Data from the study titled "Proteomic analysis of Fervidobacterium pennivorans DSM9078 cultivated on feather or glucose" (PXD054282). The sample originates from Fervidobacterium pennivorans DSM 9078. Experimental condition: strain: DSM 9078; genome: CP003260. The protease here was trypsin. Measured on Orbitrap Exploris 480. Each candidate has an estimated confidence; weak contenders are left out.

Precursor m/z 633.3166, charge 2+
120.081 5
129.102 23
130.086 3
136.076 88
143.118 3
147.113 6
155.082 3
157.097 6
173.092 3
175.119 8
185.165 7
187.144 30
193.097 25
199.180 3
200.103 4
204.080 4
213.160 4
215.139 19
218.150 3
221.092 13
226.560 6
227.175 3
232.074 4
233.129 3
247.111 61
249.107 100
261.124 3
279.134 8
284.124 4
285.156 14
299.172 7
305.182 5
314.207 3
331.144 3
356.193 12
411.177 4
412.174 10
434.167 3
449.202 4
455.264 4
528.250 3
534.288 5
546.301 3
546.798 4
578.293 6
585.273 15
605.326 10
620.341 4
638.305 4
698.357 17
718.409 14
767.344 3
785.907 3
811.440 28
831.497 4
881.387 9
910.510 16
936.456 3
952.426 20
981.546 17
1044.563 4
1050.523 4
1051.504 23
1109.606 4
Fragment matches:
* 175.119 = y1 +R
* 638.305 = y4 +NYW
* 767.344 = y5 +E
* 881.387 = y6 +N
* 952.426 = y7 +A
* 1051.504 = y8 +V
* 215.139 = b2 +TL
* 314.207 = b3 +V
* 187.144 = a2
* 285.156 = internal VAN
* 136.076 = immonium Y
Top hit: TLVANENYWR
Chance of being right: 85%
Chemical formula: C57H84N16O17
Calculated monoisotopic mass: 1264.6200 Da
Mass error: -1.1 ppm
Intensity explained: 30%
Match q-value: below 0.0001
Protein: ABC-type dipeptide transport system, periplasmic component (Ferpe_0761, H9UBI5)
Protein's organism: Fervidobacterium pennivorans
Precursor neutral mass: 1264.619 Da
Specificity: one end was not made by the enzyme
Residues whose order the peaks leave open: T1-L2, N7-W9